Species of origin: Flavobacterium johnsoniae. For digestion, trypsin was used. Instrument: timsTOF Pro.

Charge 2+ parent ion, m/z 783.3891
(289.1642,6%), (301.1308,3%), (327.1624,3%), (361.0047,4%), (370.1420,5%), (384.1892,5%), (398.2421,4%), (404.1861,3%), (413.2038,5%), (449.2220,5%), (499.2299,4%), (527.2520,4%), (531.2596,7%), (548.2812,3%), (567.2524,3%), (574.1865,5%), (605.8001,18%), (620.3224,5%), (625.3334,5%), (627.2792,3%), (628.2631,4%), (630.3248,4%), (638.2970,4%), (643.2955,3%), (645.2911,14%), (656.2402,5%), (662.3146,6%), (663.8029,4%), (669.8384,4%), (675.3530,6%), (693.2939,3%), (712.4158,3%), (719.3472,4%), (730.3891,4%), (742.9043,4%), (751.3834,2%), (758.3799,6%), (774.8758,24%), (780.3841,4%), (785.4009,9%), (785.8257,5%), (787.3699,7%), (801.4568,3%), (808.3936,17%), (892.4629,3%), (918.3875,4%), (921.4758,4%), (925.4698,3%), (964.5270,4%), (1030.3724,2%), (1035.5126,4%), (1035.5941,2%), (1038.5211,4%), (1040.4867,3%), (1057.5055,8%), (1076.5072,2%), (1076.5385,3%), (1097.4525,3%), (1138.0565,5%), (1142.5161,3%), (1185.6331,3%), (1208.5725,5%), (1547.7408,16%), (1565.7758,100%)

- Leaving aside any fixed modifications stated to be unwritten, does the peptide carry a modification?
  No, nothing to report.

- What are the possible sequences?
  TDKWNIGLAYDNR, probability 99%

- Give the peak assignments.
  [(289.1642, "y2"), (327.1624, "b3-H2O"), (398.2421, "internal NIGL"), (404.1861, "y3"), (531.2596, "b4"), (567.2524, "y4"), (627.2792, "b5-H2O"), (628.2631, "b5-NH3"), (638.2970, "y5"), (645.2911, "b5"), (675.3530, "y11^2"), (730.3891, "a6"), (751.3834, "y6"), (758.3799, "b6"), (774.8758, "prec-NH3^2"), (808.3936, "y7"), (921.4758, "y8"), (1035.5126, "y9"), (1565.7758, "prec")]